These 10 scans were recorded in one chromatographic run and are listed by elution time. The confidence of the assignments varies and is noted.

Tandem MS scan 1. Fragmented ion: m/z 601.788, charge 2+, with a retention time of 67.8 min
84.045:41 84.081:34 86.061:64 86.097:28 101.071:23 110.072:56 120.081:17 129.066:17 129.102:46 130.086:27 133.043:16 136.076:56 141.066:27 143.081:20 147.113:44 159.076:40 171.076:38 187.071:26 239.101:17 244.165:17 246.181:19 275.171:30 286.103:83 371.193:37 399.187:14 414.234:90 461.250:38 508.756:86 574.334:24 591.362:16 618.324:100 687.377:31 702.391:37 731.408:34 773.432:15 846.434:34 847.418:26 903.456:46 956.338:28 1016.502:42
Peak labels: 147.11 [y1 +K], 246.18 [y2 +V], 143.08 [b2 +AA], 129.10 [y1-18], 130.09 [y1-17], 84.05 [immonium E-18], 84.08 [immonium K-17]
Candidate peptides:
* AAAM[Oxidation]PDSPAEVK [0.20]
* GSSDSLD[Dehydrated]SLSPR [0.10]
* GSSD[Dehydrated]SLDSLSPR [0.10]

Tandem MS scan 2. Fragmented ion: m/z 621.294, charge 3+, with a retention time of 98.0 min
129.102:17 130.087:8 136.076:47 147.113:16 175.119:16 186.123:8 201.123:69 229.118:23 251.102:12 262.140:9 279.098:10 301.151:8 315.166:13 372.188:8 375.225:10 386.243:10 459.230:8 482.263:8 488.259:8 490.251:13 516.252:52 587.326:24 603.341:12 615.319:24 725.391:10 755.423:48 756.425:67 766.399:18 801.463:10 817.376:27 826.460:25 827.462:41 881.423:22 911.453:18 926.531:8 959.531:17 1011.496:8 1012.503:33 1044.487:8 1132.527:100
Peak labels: 147.11 [y1 +K], 262.14 [y2 +D], 375.23 [y3 +L], 490.25 [y4 +D], 603.34 [y5 +L], 766.40 [y6 +Y], 881.42 [y7 +D], 1044.49 [y8 +Y], 459.23 [b5], 516.25 [b6 +G], 615.32 [b7 +V], 817.38 [b9 +SD], 129.10 [y1-18], 130.09 [y1-17], 488.26 [a6], 587.33 [a7], 301.15 [internal-GSGV], 136.08 [immonium Y]
Candidate peptides:
* RASGSGVSDYDYLDLDK selected as M+1 [0.99]
Matched intensity: 37%

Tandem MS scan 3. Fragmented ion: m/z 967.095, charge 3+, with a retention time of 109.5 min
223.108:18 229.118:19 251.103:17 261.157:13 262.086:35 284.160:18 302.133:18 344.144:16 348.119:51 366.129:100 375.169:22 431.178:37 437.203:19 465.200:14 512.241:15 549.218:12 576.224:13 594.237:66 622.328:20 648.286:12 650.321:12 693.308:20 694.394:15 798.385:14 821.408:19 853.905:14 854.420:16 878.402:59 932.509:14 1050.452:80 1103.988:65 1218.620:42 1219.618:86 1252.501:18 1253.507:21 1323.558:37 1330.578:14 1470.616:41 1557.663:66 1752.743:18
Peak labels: nothing assigned
Candidate peptides: no confident match

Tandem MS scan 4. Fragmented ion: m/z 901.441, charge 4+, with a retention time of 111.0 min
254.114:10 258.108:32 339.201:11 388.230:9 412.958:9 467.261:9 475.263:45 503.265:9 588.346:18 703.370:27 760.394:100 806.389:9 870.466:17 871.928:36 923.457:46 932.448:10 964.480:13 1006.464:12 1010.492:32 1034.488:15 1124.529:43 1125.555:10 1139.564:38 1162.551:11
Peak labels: 388.23 [y4], 475.26 [y5 +S], 588.35 [y6 +I], 703.37 [y7 +D], 760.39 [y8 +G], 923.46 [y9 +Y], 1010.49 [y10 +S], 1124.53 [y11 +N], 258.11 [b3-18], 503.27 [internal-PGYGK]
Candidate peptides:
* TSSLPGYGKN[Deamidated]GLHRPVSTDFAQYNSYGDISGGVR selected as M+1 [0.70]
* TSSLPGYGKNGLHRPVSTDFAQYNSYGDISGGVR selected as M+2 [0.15]
The extra dalton could be deamidation or an isotope peak.

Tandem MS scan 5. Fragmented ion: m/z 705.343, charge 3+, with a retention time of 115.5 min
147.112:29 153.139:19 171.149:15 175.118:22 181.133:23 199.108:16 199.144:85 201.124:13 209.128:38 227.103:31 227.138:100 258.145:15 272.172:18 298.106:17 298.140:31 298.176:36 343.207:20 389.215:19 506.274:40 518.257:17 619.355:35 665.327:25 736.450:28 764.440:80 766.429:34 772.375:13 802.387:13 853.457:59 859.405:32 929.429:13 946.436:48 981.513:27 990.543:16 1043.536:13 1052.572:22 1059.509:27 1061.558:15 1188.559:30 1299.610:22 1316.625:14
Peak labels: 147.11 [y1 +K], 389.22 [y3 +NQ], 518.26 [y4 +E], 665.33 [y5 +F], 802.39 [y6 +H], 859.41 [y7 +G], 946.44 [y8 +S], 1059.51 [y9 +L], 1188.56 [y10 +E], 1316.63 [y11 +Q], 772.38 [y14^2+ +GGL], 227.14 [b2 +[Acetyl]-LA], 298.18 [b3 +A], 258.15 [y2-17], 1299.61 [y11-17], 209.13 [b2-18], 199.14 [a2], 201.12 [internal-LS]
Candidate peptides:
* [Acetyl]-LAASGEGGLQELSGHFENQK [0.90]
Matched intensity: 49%

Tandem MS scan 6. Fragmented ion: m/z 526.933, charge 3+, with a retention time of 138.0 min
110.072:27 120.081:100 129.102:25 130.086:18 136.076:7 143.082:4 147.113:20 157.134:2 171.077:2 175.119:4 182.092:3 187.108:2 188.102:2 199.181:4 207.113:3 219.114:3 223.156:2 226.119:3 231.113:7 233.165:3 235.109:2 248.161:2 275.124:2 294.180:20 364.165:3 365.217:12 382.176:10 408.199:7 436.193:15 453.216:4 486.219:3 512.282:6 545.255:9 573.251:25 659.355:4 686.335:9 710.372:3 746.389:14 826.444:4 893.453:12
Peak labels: 147.11 [y1 +K], 294.18 [y2 +F], 365.22 [y3 +A], 512.28 [y4 +F], 659.36 [y5 +F], 746.39 [y6 +S], 893.45 [y7 +F], 171.08 [b2 +[Delta:H(2)C(2)]-SG], 436.19 [b4 +QH], 573.25 [b5 +H], 686.34 [b6 +I], 129.10 [y1-18], 130.09 [y1-17], 408.20 [b7-18^2+], 143.08 [a2], 545.26 [a5], 207.11 [internal-FS-28], 219.11 [internal-FA], 235.11 [internal-FS], 275.12 [internal-HH], 364.17 [internal-FSF-18], 382.18 [internal-FSF], 453.22 [internal-SFFA], 110.07 [immonium H], 120.08 [immonium F]
Candidate peptides:
* [Delta:H(2)C(2)]-SGQHHIFSFFAFK [0.90]
Matched intensity: 87%

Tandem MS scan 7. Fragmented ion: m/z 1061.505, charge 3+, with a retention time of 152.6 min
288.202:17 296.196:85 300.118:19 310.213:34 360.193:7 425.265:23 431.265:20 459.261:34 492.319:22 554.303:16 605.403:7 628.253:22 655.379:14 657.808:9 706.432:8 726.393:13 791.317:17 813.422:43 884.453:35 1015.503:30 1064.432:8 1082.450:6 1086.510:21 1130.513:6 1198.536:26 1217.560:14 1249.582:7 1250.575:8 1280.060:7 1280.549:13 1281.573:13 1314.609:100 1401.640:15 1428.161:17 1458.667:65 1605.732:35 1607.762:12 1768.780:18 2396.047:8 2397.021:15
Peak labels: 288.20 [y2 +IR], 425.27 [y3 +H], 554.30 [y4 +E], 726.39 [y6 +TA], 813.42 [y7 +S], 884.45 [y8 +A], 1015.50 [y9 +M], 1130.51 [y10 +D], 1217.56 [y11 +S], 1314.61 [y12 +P], 657.81 [y12^2+], 1401.64 [y13 +S], 1458.67 [y14 +G], 1605.73 [y15 +F], 1768.78 [y16 +Y], 2396.05 [y22], 1198.54 [y22^2+], 1280.06 [y23^2+ +Y], 310.21 [b3-18], 605.40 [b6-18], 296.20 [internal-PVV], 300.12 [internal-PSD], 360.19 [internal-VYP], 459.26 [internal-PVVY], 628.25 [internal-PDGTEQ]
Candidate peptides:
* LTIPVVYPDGTEQYFGSPSDMASTAEHIR selected as M+1 [0.55]
* LTIPVVYPDGTEQ[Deamidated]YFGSPSDMASTAEHIR [0.20]
The extra dalton could be deamidation or an isotope peak.

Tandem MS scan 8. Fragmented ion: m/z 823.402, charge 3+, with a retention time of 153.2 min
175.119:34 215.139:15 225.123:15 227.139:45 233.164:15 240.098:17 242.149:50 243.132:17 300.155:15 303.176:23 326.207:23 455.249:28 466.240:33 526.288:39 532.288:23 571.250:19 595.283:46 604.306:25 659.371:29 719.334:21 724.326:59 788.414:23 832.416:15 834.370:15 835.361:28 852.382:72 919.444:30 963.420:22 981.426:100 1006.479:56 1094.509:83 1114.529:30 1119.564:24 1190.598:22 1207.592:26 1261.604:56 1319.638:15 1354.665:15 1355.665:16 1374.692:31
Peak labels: 175.12 [y1 +R], 303.18 [y2 +Q], 466.24 [y3 +Y], 595.28 [y4 +E], 724.33 [y5 +E], 852.38 [y6 +Q], 981.43 [y7 +E], 1094.51 [y8 +L], 1207.59 [y9 +I], 604.31 [y9^2+], 1354.67 [y10 +F], 242.15 [b2 +LQ], 1114.53 [b9], 1261.60 [b10 +F], 1374.69 [b11 +I], 834.37 [y6-18], 835.36 [y6-17], 963.42 [y7-18], 225.12 [b2-17], 215.14 [internal-Q[Deamidated]L-28], 243.13 [internal-Q[Deamidated]L], 1355.67 [y10 iso1]
Candidate peptides:
* LQQ[Deamidated]LFNHTMFILEQEEYQR [0.65]
* LQQLFN[Deamidated]HTMFILEQEEYQR [0.30]
The doubt is over which residue is modified.

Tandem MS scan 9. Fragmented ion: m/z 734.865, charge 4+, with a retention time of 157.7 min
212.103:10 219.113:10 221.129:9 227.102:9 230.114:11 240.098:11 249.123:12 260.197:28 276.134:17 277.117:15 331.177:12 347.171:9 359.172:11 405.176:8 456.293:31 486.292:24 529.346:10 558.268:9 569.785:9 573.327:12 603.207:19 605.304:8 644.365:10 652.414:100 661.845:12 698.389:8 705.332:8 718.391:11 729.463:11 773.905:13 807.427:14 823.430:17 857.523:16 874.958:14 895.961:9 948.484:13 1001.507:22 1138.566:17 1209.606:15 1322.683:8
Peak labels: 260.20 [y2 +LK], 486.29 [y4 +EP], 773.91 [y13^2+], 219.11 [b2 +FA], 276.13 [b3 +G]
Candidate peptides:
* FAGLQDLGVAN[Deamidated]GEDLKETLTNC[Carbamidomethyl]TEPLK selected as M+2 [0.50]

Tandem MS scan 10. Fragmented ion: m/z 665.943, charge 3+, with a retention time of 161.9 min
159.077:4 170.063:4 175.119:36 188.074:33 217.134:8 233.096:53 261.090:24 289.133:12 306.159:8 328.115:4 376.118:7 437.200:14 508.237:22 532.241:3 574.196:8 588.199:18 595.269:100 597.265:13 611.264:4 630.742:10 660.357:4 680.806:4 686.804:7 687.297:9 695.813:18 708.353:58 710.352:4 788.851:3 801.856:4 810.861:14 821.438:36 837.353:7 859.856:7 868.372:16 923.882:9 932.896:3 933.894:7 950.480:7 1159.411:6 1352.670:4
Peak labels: 175.12 [y1 +R], 306.16 [y2 +M], 437.20 [y3 +M], 508.24 [y4 +A], 595.27 [y5 +S], 708.35 [y6 +L], 821.44 [y7 +L], 950.48 [y8 +E], 1352.67 [y12], 810.86 [y14^2+ +TE[Cation:Ca]], 868.37 [y15^2+ +D], 932.90 [y16^2+ +E], 261.09 [b2 +ME], 376.12 [b3 +D], 289.13 [y2-17], 801.86 [y14-18^2+], 859.86 [y15-17^2+], 923.88 [y16-18^2+], 233.10 [a2], 159.08 [internal-SA], 532.24 [internal-PFSAE]
Candidate peptides:
* MEDTEPFSAELLSAMMR, carrying a calcium ion in place of two protons (+37.947 Da) at an undetermined site [0.90]

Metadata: The sample material stems from Mus musculus. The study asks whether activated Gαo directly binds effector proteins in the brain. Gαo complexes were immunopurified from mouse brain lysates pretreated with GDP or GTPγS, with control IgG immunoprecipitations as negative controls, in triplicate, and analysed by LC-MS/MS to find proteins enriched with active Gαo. Recorded for this sample: material: whole brain lysate immunoprecipitate; treatment: anti-Gαo IP, GDP; dose: 100 µM nucleotide; extract: gel plug in-gel tryptic digest. Digestion of the proteins employed trypsin. Acquisition was done on Q Exactive Plus.